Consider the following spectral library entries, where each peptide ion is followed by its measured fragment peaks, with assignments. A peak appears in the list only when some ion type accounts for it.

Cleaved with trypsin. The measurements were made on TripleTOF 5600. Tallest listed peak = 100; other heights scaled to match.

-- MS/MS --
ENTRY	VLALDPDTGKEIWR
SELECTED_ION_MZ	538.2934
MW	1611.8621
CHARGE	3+
idx	MZ	intensity	assignment
1	185.162	59	a2+
2	213.160	41	b2+
3	243.132	7	internal EI
4	284.201	15	b3+
5	300.158	12	internal ALD
6	314.135	15	internal PDT
7	361.191	10	y2+
8	445.244	8	y7++
9	474.273	26	y3+
10	551.289	41	y9++
11	603.329	29	y4+
12	731.421	10	y5+
13	788.443	38	y6+
14	889.488	33	y7+
15	1004.510	25	y8+
16	1084.550	7	y9-NH3+
17	1101.572	100	y9+
18	1216.609	12	y10+
19	1400.733	69	y12+
20	1513.818	14	y13+
Conf.: 85%
Close rivals: VLALDPDTGKELWR [15%]

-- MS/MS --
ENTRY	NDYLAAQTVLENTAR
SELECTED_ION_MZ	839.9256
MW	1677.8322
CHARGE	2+
idx	MZ	intensity	assignment
1	230.079	19	b2+
2	392.181	34	internal DYL
3	393.138	67	b3+
4	461.244	30	y4+
5	506.231	33	b4+
6	802.437	57	y7+
7	1013.541	52	y9-H2O+
8	1014.505	28	y9-NH3+
9	1031.549	64	y9+
10	1102.599	72	y10+
11	1173.625	100	y11+
12	1286.700	33	y12+
Conf.: 99%

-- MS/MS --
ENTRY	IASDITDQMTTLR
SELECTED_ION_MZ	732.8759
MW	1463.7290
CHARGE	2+
idx	MZ	intensity	assignment
1	272.161	12	b3+
2	387.186	31	b4+
3	389.249	30	y3+
4	490.292	32	y4+
5	749.390	47	y6+
6	847.386	10	y7-NH3+
7	864.424	33	y7+
8	965.479	100	y8+
9	1078.567	31	y9+
10	1193.573	28	y10+
11	1280.602	52	y11+
12	1351.660	27	y12+
Conf.: 99%

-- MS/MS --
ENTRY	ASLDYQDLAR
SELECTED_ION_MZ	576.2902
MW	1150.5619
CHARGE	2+
idx	MZ	intensity	assignment
1	136.077	7	immonium Y
2	159.079	7	b2+
3	175.120	12	y1+
4	229.118	9	internal LD
5	244.165	12	a3+
6	246.158	12	y2+
7	254.150	9	b3-H2O+
8	359.244	24	y3+
9	387.194	7	b4+
10	457.233	9	y4-NH3+
11	474.264	31	y4+
12	497.252	10	y8++
13	585.291	9	y5-NH3+
14	602.328	28	y5+
15	765.388	67	y6+
16	862.406	5	y7-H2O+
17	863.408	18	y7-NH3+
18	880.424	100	y7+
19	975.484	4	y8-H2O+
20	993.498	34	y8+
21	1062.514	5	y9-H2O+
22	1080.542	4	y9+
Conf.: 99%

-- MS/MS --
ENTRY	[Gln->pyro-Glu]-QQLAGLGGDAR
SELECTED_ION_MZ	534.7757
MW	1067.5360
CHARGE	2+
idx	MZ	intensity	assignment
1	246.154	53	y2+
2	325.182	27	a3+
3	353.189	43	b3+
4	424.219	22	b4+
5	453.247	34	a5+
6	475.228	61	y5+
7	481.243	25	b5+
8	588.307	45	y6+
9	645.339	100	y7+
10	716.377	40	y8+
Conf.: 99%